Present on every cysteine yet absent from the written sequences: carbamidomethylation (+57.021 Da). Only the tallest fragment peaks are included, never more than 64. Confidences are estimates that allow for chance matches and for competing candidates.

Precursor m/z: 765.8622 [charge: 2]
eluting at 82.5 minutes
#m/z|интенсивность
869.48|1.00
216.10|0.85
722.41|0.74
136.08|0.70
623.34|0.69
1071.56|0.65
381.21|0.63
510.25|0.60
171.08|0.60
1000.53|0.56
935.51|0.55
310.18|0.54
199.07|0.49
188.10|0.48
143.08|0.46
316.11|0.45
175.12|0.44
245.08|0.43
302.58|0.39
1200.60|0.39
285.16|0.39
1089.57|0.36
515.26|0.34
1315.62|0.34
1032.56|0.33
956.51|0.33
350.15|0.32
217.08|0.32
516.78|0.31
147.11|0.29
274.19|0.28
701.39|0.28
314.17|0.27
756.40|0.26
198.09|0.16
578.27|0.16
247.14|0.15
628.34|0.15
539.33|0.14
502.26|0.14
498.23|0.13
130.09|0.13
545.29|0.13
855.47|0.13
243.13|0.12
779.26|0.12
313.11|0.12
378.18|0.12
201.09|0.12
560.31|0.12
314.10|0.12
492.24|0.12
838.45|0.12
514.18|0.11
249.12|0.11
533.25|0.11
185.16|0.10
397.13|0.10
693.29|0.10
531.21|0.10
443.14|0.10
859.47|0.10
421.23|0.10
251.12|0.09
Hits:
- NTDEAMFVIEAYK: high
Intensity explained: 62%
Bond coverage: 11 of 12
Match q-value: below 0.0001
Taxon: Cajanus cajan
Precursor neutral mass: 1529.710 Da
Assignments:
y1	147.11
y2	310.18
y3	381.21
y4	510.25
y5	623.34
y6	722.41
y7	869.48
y8	1000.53
y9	1071.56
y10	1200.60
y11	1315.62
b2	216.10
b5	531.21
y1-NH3	130.09
y4-H2O	492.24
b2-H2O	198.09
b2-NH3	199.07
b3-H2O	313.11
b3-NH3	314.10
b4-NH3	443.14
b5-NH3	514.18
a2	188.10
internal-EA	201.09
internal-TD	217.08
internal-IE	243.13
internal-DE	245.08
internal-FV	247.14
internal-IEA	314.17
internal-DEA	316.11
internal-AMF	350.15
internal-MFV	378.18
imm Y	136.08

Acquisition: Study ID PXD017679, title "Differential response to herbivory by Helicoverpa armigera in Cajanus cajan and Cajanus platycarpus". The sample originates from Cajanus cajan. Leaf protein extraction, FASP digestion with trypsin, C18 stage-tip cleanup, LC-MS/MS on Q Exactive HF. Digested with trypsin. The data come from Q Exactive HF.